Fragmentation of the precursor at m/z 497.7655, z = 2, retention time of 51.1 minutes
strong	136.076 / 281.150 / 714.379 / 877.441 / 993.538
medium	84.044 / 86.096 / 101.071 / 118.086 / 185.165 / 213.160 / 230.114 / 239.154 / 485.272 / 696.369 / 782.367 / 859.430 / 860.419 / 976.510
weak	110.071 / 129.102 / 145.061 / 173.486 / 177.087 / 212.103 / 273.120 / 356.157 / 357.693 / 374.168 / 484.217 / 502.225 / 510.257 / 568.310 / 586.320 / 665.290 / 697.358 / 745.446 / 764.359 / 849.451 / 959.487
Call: VLSGQTQYV, probability 99%
Calculated mass: 993.5131 Da
Precursor mass error: +3.4 ppm
Cleavages seen: 5 of 8
Protein match: Transcription factor Sp1 (SP1, P08047)
Location: 245-253
Annotated peaks:
Imm-Q-NH3	84.04
Imm-L/I	86.10
Imm-Q	101.07
y1	118.09
Imm-Y	136.08
int(SG)	145.06
a2	185.17
int(QT-H2O)	212.10
b2	213.16
int(QT)	230.11
int(SGQ)	273.12
y2	281.15
int(SGQT)	374.17
b5	485.27
y4	510.26
b6-H2O	568.31
b6	586.32
b7-H2O	696.37
b7-NH3	697.36
b7	714.38
y7-H2O	764.36
y7	782.37
a8	849.45
b8-H2O	859.43
b8-NH3	860.42
b8	877.44

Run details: In terms of species, the sample is from Homo sapiens. Experimental condition: run type: fraction series; strain: SK-N-MC expressing HLA-A*02:01; material: cells; health: Ewing sarcoma; treatment: untreated; extract: HLA class I peptides (bb7.2 immunoprecipitation); fraction: 3. There was no protease digestion in this experiment. Analysis was carried out on Orbitrap Fusion.